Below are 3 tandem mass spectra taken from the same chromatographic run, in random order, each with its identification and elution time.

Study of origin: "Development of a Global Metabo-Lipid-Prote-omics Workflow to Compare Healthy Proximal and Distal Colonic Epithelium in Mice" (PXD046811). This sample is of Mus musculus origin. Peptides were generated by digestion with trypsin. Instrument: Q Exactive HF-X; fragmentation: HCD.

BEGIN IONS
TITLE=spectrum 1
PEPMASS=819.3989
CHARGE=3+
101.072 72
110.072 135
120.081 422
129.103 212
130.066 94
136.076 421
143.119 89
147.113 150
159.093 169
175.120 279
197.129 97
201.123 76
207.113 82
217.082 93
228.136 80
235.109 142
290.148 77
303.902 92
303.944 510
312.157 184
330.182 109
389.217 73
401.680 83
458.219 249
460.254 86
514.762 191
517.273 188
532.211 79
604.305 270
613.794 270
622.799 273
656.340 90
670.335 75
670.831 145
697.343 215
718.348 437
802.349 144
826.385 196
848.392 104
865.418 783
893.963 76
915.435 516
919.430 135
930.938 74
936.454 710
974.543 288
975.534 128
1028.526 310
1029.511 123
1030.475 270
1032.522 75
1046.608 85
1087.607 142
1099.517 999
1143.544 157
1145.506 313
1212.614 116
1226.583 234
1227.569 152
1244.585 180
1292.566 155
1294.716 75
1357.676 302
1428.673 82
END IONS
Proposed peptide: DTDRQWLIDTLYAFNSGAVDR
Estimated probability: 99%
Competing matches: none in contention
Annotation:
  101.072 imm. Q
  120.081 imm. F
  136.076 imm. Y
  159.093 imm. W
  175.120 y1
  207.113 int. YA-CO
  217.082 b2
  228.136 int. GAV
  235.109 int. YA
  290.148 y2
  389.217 y3
  401.680 b6^2+
  458.219 b7^2+
  460.254 y4
  514.762 b8^2+
  517.273 y5
  604.305 y6
  613.794 b10-H2O^2+
  622.799 b10^2+
  670.335 b11-H2O^2+
  670.831 b11-NH3^2+
  718.348 y7
  802.349 b6
  848.392 y8-NH3
  865.418 y8
  915.435 b7
  919.430 y9-NH3
  936.454 y9
  1028.526 b8
  1099.517 y10
  1143.544 b9
  1212.614 y11
  1226.583 b10-H2O
  1227.569 b10-NH3
  1244.585 b10
  1357.676 b11
  1428.673 y13
RT: 113.1 min

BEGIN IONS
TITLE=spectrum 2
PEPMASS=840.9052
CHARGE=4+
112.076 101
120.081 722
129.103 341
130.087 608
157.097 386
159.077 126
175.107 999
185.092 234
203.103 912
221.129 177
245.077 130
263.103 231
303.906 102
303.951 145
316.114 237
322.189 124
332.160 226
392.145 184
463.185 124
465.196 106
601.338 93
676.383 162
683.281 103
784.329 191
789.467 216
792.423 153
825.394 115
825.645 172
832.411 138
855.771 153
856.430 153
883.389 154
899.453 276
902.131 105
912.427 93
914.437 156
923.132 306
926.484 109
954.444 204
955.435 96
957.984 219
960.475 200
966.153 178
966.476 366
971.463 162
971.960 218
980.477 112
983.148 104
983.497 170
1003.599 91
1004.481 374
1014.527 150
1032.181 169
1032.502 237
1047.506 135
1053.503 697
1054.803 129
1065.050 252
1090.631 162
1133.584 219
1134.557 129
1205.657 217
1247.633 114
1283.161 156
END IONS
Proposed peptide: TTFDEAMADLHTLSEDSYKDSTLIM(ox)QLLR
Estimated probability: 99%
Competing matches: none in contention
Annotation:
  120.081 imm. F
  175.107 a2
  185.092 b2-H2O
  203.103 b2
  245.077 int. DE
  263.103 int. FD
  316.114 int. DEA
  332.160 b3-H2O
  392.145 int. FDE
  463.185 int. FDEA
  465.196 b4
  676.383 y5
  789.467 y6
  792.423 y13^2+
  855.771 y22^3+
  899.453 y23^3+
  923.132 y24^3+
  957.984 y16^2+
  966.153 y25^3+
  1003.599 y8
  1004.481 y26^3+
  1014.527 y17^2+
  1053.503 y27^3+
  1065.050 y18^2+
  1090.631 y9
  1133.584 y19^2+
  1205.657 y10
  1247.633 y21^2+
  1283.161 y22^2+
RT: 129.1 min

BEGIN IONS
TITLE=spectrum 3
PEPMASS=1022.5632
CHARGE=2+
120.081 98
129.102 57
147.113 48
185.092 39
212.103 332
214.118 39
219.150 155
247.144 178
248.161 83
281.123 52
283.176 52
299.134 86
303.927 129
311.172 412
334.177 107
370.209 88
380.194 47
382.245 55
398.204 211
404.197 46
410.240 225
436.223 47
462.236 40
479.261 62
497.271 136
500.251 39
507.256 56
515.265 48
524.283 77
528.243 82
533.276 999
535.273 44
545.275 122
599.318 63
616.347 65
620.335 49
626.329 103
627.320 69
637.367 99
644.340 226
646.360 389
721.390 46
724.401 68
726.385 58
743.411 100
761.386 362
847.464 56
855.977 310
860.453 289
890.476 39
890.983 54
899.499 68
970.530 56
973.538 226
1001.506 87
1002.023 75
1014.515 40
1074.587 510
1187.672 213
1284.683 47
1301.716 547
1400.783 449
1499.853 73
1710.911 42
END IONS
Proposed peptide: VFSPNVVNLTLVDLPGMTK
Estimated probability: 99%
Competing matches: none in contention
Annotation:
  120.081 imm. F
  129.102 y1-H2O
  147.113 y1
  185.092 int. SP
  212.103 int. PN
  214.118 int. NV
  219.150 a2
  247.144 b2
  248.161 y2
  281.123 int. SPN-H2O
  299.134 int. SPN
  311.172 int. PNV
  334.177 b3
  398.204 int. SPNV
  410.240 int. PNVV
  436.223 y4
  515.265 y5-H2O
  524.283 int. PNVVN
  528.243 b5-NH3
  533.276 y5
  545.275 b5
  616.347 a6
  626.329 b6-H2O
  627.320 b6-NH3
  637.367 int. PNVVNL
  644.340 b6
  646.360 y6
  726.385 b7-NH3
  743.411 b7
  761.386 y7
  847.464 y16-NH3^2+
  855.977 y16^2+
  860.453 y8
  890.983 y17-NH3^2+
  899.499 y17^2+
  970.530 b9
  973.538 y9
  1074.587 y10
  1187.672 y11
  1284.683 y12-NH3
  1301.716 y12
  1400.783 y13
  1499.853 y14
RT: 114.9 min